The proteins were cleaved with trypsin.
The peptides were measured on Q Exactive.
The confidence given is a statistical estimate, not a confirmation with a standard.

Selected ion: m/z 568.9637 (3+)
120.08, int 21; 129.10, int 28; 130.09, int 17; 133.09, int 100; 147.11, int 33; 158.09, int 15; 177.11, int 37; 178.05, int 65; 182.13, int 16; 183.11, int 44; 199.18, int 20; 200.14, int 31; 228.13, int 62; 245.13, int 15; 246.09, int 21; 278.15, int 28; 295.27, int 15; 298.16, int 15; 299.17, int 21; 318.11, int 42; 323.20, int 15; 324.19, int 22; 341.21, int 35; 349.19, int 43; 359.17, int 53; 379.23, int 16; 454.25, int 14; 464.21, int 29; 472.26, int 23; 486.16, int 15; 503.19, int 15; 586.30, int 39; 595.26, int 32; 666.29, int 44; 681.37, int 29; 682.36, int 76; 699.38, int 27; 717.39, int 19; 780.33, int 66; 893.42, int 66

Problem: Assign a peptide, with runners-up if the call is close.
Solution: QVLMNLILNAMDAMK
Probability correct: 0.99

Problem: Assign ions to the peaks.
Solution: y1+ +K = 147.11; y2+ +M = 278.15; y3+ +A = 349.19; y4+ +D = 464.21; y5+ +M = 595.26; y6+ +A = 666.29; y7+ +N = 780.33; y8+ +L = 893.42; b2+ +QV = 228.13; b3+ +L = 341.21; b4+ +M = 472.26; b5+ +N = 586.30; b6+ +L = 699.38; y1-H2O+ = 129.10; y1-NH3+ = 130.09; b3-H2O+ = 323.20; b3-NH3+ = 324.19; b4-H2O+ = 454.25; b6-H2O+ = 681.37; b6-NH3+ = 682.36; a2+ = 200.14; LM internal = 245.13; MN internal = 246.09; LNA internal = 299.17; AMD internal = 318.11; LMN internal = 359.17

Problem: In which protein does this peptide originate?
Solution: histidine kinase (NITMOv2_1387, A0A0K2GAB1), residues 600 to 614.

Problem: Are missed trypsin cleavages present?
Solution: None present.

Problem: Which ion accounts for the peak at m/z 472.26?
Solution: The peak at m/z 472.26 comes from b4+, that is, the first 4 residues (QVLM), charge 1+.